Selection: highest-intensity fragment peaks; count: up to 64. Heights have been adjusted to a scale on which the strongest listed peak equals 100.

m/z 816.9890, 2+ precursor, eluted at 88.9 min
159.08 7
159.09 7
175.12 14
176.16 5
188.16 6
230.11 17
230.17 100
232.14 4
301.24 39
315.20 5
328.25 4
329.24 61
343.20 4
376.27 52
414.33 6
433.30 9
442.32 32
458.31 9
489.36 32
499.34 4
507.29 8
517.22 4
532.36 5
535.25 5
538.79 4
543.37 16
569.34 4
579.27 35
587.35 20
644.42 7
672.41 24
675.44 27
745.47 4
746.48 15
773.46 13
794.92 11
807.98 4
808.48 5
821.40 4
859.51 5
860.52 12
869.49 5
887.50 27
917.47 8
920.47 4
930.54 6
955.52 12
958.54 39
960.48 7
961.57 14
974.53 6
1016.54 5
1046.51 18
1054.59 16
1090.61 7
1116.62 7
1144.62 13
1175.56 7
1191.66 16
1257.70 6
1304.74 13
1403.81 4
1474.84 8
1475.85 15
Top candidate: (tmt)-VITETNAWLK(tmt)
Estimated confidence: near certain, 99%
Monoisotopic mass: 1631.9652 Da
Matched intensity: 67%
Backbone bonds with an ion: 9 of 9
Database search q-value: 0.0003
Order taken from the database: none
Fragment matches:
159.08 7 unassigned
159.09 7 W immonium
175.12 14 unassigned
176.16 5 unassigned
188.16 6 unassigned
230.11 17 unassigned
230.17 100 tag ion
232.14 4 unassigned
301.24 39 a1+
315.20 5 unassigned
328.25 4 unassigned
329.24 61 b1+
343.20 4 unassigned
376.27 52 y1+
414.33 6 a2+
433.30 9 unassigned
442.32 32 b2+
458.31 9 unassigned
489.36 32 y2+
499.34 4 unassigned
507.29 8 unassigned
517.22 4 unassigned
532.36 5 unassigned
535.25 5 unassigned
538.79 4 unassigned
543.37 16 b3+
569.34 4 unassigned
579.27 35 unassigned
587.35 20 unassigned
644.42 7 a4+
672.41 24 b4+
675.44 27 y3+
745.47 4 a5+
746.48 15 y4+
773.46 13 b5+
794.92 11 unassigned
807.98 4 precursor-H2O++
808.48 5 precursor-NH3++
821.40 4 unassigned
859.51 5 a6+
860.52 12 y5+
869.49 5 b6-H2O+
887.50 27 b6+
917.47 8 unassigned
920.47 4 unassigned
930.54 6 a7+
955.52 12 unassigned
958.54 39 b7+
960.48 7 unassigned
961.57 14 y6+
974.53 6 unassigned
1016.54 5 unassigned
1046.51 18 unassigned
1054.59 16 unassigned
1090.61 7 y7+
1116.62 7 a8+
1144.62 13 b8+
1175.56 7 unassigned
1191.66 16 y8+
1257.70 6 b9+
1304.74 13 y9+
1403.81 4 unassigned
1474.84 8 unassigned
1475.85 15 unassigned

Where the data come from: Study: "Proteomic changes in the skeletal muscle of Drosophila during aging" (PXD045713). Sample species: Drosophila melanogaster. The sample: run type: fraction series; strain: w1118; material: thorax (skeletal muscle), male; mixed conditions: age 1 week and 8 weeks; fraction: 3. The protease here was trypsin. Instrument and fragmentation method: Orbitrap Fusion, HCD.